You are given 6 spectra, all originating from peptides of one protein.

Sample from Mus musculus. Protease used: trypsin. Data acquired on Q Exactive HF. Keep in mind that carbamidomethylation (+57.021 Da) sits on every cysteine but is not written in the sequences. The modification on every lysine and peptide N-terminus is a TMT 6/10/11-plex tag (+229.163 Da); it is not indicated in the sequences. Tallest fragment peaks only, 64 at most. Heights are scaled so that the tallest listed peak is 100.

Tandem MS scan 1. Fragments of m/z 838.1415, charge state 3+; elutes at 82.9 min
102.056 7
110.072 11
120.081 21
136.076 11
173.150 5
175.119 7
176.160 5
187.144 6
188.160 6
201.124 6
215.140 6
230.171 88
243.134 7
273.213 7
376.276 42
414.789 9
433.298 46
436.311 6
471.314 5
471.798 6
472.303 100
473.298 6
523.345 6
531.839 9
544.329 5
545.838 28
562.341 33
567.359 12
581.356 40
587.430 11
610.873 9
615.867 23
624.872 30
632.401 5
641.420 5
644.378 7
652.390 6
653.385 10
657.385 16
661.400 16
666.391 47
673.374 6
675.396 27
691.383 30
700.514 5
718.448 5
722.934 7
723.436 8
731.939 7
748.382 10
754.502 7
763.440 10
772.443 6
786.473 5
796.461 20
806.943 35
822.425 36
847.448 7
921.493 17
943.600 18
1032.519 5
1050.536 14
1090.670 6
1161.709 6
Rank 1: KLQDFASTIEVMEEGK (prob. 0.99)
Assignments: y1 +K at 376.28, y2 +G at 433.30, y3 +E at 562.34, y4 +E at 691.38, y5 +M at 822.43, y6 +V at 921.49, y7 +E at 1050.54, b1 +K at 587.43, b2 +L at 700.51, b3(2+) +Q at 414.79, b4 +D at 943.60, b4(2+) at 472.30, b5 +F at 1090.67, b5(2+) at 545.84, b6 +A at 1161.71, b6(2+) at 581.36, b7(2+) +S at 624.87, b8(2+) +T at 675.40, b9(2+) +I at 731.94, b10(2+) +E at 796.46, y3-H2O at 544.33, y4-H2O at 673.37, y7-H2O at 1032.52, b7-H2O(2+) at 615.87, b8-H2O(2+) at 666.39, b9-H2O(2+) at 722.93, TI-CO internal at 187.14, TI internal at 215.14, IE internal at 243.13, imm(E) at 102.06, imm(F) at 120.08, intact tag at 230.17, b9-H2O(2+) M+1 at 723.44

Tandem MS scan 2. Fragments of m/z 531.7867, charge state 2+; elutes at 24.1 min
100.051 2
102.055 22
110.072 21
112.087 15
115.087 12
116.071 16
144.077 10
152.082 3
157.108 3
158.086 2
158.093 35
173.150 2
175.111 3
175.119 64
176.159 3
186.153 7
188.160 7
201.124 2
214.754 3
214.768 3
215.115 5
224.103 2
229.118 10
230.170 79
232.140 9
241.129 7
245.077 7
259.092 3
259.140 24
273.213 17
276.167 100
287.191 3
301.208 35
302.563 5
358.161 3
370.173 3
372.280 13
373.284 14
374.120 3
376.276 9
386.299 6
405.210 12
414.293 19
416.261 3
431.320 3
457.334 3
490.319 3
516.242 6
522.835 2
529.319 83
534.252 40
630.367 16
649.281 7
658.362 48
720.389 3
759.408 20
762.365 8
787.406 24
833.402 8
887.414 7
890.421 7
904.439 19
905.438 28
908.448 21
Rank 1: ALDEETR (prob. 0.99)
Assignments: y1 +R at 175.12, y2 +T at 276.17, y3 +E at 405.21, y4 +E at 534.25, y5 +D at 649.28, y6 +L at 762.37, b1 +A at 301.21, b2 +L at 414.29, b3 +D at 529.32, b4 +E at 658.36, b5 +E at 787.41, y1-H2O at 157.11, y1-NH3 at 158.09, y2-NH3 at 259.14, y4-H2O at 516.24, a1 at 273.21, a2 at 386.30, a4 at 630.37, a5 at 759.41, LD-CO internal at 201.12, LD internal at 229.12, DE internal at 245.08, EE internal at 259.09, LDE internal at 358.16, DEE internal at 374.12, imm(E) at 102.06, imm(R-NH3) at 112.09, intact tag at 230.17

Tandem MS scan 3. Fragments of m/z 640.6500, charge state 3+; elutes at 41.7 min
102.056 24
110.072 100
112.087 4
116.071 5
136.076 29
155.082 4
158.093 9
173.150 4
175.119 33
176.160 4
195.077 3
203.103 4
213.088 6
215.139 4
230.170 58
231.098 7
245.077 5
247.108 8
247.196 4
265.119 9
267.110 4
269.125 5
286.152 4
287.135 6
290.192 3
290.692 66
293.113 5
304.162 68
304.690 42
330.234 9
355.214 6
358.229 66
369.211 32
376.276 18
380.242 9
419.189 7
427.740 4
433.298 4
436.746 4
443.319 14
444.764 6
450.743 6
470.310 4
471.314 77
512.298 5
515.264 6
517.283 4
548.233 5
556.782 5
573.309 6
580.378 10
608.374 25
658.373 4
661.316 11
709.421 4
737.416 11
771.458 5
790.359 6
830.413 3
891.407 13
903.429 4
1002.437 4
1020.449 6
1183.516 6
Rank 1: QLHEYETELEDER (prob. 0.99)
Assignments: y1 +R at 175.12, y2 +E at 304.16, y3 +D at 419.19, y4 +E at 548.23, y5 +L at 661.32, y6 +E at 790.36, y7 +T at 891.41, y8 +E at 1020.45, y9 +Y at 1183.52, b1 +Q at 358.23, b2 +L at 471.31, b3 +H at 608.37, b3(2+) at 304.69, b4 +E at 737.42, b4(2+) at 369.21, b5(2+) +Y at 450.74, b6(2+) +E at 515.26, y1-NH3 at 158.09, y2-H2O at 286.15, y2-NH3 at 287.14, y8-H2O at 1002.44, b7-H2O(2+) at 556.78, a1 at 330.23, a2 at 443.32, a3 at 580.38, a4 at 709.42, ET-CO internal at 203.10, ET-H2O internal at 213.09, ET internal at 231.10, ED internal at 245.08, EY-CO internal at 265.12, HE internal at 267.11, EY internal at 293.11, imm(E) at 102.06, imm(H) at 110.07, imm(R-NH3) at 112.09, imm(Y) at 136.08, intact tag at 230.17

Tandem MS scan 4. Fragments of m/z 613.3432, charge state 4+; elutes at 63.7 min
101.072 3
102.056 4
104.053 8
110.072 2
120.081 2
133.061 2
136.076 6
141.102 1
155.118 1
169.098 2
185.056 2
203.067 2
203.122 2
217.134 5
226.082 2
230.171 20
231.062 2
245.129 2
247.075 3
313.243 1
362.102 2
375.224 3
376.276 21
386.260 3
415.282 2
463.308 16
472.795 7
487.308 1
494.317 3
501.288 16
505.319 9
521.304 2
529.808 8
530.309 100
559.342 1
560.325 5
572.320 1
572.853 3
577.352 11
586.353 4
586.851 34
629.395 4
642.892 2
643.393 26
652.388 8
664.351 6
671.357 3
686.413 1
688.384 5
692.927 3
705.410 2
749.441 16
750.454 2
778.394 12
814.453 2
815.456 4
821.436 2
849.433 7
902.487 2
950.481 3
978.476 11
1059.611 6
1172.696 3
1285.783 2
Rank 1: KLEDDILVMDDQNSK (prob. 0.99)
Assignments: y1 +K at 376.28, y2 +S at 463.31, y3 +N at 577.35, y4 +Q at 705.41, b3(2+) +KLE at 415.28, b4(2+) +D at 472.80, b5 +D at 1059.61, b5(2+) at 530.31, b6 +I at 1172.70, b6(2+) at 586.85, b7 +L at 1285.78, b7(2+) at 643.39, b8(2+) +V at 692.93, y3-H2O at 559.34, y3-NH3 at 560.33, y4-NH3 at 688.38, b5-H2O(2+) at 521.30, b9-H2O(2+) at 749.44, DD-CO internal at 203.07, DD internal at 231.06, MD internal at 247.08, MDD internal at 362.10, imm(Q) at 101.07, imm(E) at 102.06, imm(M) at 104.05, intact tag at 230.17

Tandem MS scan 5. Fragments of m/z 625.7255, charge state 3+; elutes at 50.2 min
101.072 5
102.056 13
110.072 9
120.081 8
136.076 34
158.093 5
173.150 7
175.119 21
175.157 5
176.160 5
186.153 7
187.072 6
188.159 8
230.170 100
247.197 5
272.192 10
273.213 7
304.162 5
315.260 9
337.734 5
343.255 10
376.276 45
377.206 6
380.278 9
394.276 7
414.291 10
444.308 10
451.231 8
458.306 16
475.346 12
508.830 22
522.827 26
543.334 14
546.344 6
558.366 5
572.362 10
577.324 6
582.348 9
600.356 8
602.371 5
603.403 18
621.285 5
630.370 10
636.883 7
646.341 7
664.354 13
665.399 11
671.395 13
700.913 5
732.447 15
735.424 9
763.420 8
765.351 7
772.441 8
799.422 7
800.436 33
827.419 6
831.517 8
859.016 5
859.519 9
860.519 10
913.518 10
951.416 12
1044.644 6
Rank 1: SKLQEVEGAVK (prob. 0.99)
Assignments: y1 +K at 376.28, y2 +V at 475.35, y4 +GA at 603.40, y5 +E at 732.45, y6 +V at 831.52, b2(2+) +SK at 337.73, b3(2+) +L at 394.28, b4(2+) +Q at 458.31, b5 +E at 1044.64, b5(2+) at 522.83, b6(2+) +V at 572.36, b7(2+) +E at 636.88, b8(2+) +G at 665.40, b9(2+) +A at 700.91, imm(Q) at 101.07, imm(E) at 102.06, intact tag at 230.17
Probable co-eluting peptide: M(ox)ISSYVGENAEFER/3 at m/z 626.31, with y1 at 175.12, y2 at 304.16, y3 at 451.23, b3 at 577.32, b4 at 664.35, y6 at 765.35, b5 at 827.42, y8 at 951.42

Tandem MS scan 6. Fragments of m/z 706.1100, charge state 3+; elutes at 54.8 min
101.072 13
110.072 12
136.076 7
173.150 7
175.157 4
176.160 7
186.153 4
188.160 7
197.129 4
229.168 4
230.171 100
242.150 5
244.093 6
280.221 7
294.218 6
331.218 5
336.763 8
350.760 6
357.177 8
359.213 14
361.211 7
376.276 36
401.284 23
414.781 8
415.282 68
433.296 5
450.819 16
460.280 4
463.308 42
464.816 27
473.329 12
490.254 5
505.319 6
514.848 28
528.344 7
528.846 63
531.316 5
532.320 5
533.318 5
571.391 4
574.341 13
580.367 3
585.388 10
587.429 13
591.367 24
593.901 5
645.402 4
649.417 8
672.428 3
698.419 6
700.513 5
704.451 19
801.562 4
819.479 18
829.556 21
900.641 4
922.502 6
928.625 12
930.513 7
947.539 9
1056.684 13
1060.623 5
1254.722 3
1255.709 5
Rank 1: KLEVQLQDLQSK (prob. 0.90)
Assignments: y1 +K at 376.28, y2 +S at 463.31, y3 +Q at 591.37, y4 +L at 704.45, y5 +D at 819.48, y6 +Q at 947.54, y7 +L at 1060.62, b1 +K at 587.43, b1(2+) at 294.22, b2 +L at 700.51, b2(2+) at 350.76, b3 +E at 829.56, b3(2+) at 415.28, b4 +V at 928.63, b4(2+) at 464.82, b5 +Q at 1056.68, b5(2+) at 528.85, b6(2+) +L at 585.39, b7(2+) +Q at 649.42, y3-NH3 at 574.34, y6-NH3 at 930.51, b8-NH3(2+) at 698.42, a3 at 801.56, QL internal at 242.15, QD internal at 244.09, EVQ internal at 357.18, imm(Q) at 101.07, intact tag at 230.17

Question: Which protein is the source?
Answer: Myosin-11 (Myh11, O08638).